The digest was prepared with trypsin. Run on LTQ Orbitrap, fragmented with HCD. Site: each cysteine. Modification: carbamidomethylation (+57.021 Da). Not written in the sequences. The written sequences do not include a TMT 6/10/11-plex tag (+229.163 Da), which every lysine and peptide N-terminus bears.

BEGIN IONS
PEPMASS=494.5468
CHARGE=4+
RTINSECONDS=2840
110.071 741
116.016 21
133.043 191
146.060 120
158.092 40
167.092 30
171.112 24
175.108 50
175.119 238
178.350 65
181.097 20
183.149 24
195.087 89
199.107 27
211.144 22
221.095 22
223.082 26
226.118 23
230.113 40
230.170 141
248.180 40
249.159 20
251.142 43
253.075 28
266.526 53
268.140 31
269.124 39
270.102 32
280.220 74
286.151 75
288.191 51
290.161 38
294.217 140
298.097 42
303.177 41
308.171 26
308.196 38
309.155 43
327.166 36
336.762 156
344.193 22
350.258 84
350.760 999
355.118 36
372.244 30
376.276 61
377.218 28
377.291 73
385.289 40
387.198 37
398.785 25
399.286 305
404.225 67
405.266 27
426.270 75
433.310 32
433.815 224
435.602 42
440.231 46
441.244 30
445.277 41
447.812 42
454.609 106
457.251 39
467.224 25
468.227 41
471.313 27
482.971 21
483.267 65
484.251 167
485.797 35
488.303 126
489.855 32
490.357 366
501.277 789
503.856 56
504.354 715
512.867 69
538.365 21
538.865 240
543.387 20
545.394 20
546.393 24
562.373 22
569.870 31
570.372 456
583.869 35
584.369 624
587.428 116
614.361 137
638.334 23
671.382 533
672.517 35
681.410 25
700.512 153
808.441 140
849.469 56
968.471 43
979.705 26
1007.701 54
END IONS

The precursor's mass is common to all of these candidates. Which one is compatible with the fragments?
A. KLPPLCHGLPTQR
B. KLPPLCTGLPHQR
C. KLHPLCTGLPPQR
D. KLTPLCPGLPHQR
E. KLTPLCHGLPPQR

Choice A (KLPPLCHGLPTQR).

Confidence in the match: 99%
Peak labels: [(110.071, "imm(H)"), (133.043, "imm(C(cam))"), (158.092, "y1-NH3"), (167.092, "HG-CO internal"), (171.112, "GL internal"), (175.119, "y1"), (181.097, "PT-H2O internal"), (183.149, "LP-CO internal"), (195.087, "HG internal"), (199.107, "PT internal"), (211.144, "LP internal"), (230.113, "TQ internal"), (230.170, "whole tag"), (251.142, "y4^2"), (270.102, "CH-CO internal"), (286.151, "y2-NH3"), (294.217, "b1^2"), (298.097, "CH internal"), (303.177, "y2"), (308.171, "HGL internal"), (308.196, "LPP internal"), (309.155, "PTQ-H2O internal"), (327.166, "PTQ internal"), (350.760, "b2^2"), (355.118, "CHG internal"), (387.198, "y3-NH3"), (399.286, "b3^2"), (404.225, "y3"), (435.602, "b7^3"), (447.812, "b4^2"), (454.609, "b8^3"), (468.227, "PPLC internal"), (483.267, "y4-H2O"), (484.251, "y4-NH3"), (501.277, "y4"), (504.354, "b5^2"), (584.369, "b6^2"), (587.428, "b1"), (614.361, "y5"), (638.334, "y11^2"), (671.382, "y6"), (672.517, "a2"), (681.410, "b8^2"), (700.512, "b2"), (808.441, "y7"), (968.471, "y8"), (979.705, "a5"), (1007.701, "b5")]